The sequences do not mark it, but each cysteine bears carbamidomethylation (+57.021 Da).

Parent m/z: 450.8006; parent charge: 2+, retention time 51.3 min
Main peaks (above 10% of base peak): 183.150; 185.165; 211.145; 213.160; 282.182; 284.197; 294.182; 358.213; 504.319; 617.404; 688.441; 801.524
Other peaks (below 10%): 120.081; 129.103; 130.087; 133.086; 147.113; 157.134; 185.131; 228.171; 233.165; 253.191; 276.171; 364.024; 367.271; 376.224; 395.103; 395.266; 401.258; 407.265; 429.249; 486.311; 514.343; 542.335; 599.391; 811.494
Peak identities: 147.113 [y1 +K], 294.182 [y2 +F], 407.265 [y3 +I], 504.319 [y4 +P], 617.404 [y5 +L], 688.441 [y6 +A], 801.524 [y7 +L], 213.160 [b2 +VL], 284.197 [b3 +A], 129.103 [y1-H2O], 130.087 [y1-NH3], 276.171 [y2-H2O], 486.311 [y4-H2O], 185.165 [a2], 157.134 [int LA-CO], 183.150 [int LP-CO], 185.131 [int LA], 211.145 [int LP], 282.182 [int ALP], 358.213 [int PIF], 395.266 [int LALP], 120.081 [immonium F]
Putative IDs:
* VLALPIFK: 99%
Modified residues: none
Mass error: +2.5 ppm
Share of listed intensity explained: 94%
Cleavages seen: 7 of 7
Precursor neutral mass: 899.587 Da
Stretches of unproven order: none

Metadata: organism=Homo sapiens. Fragmentation: HCD.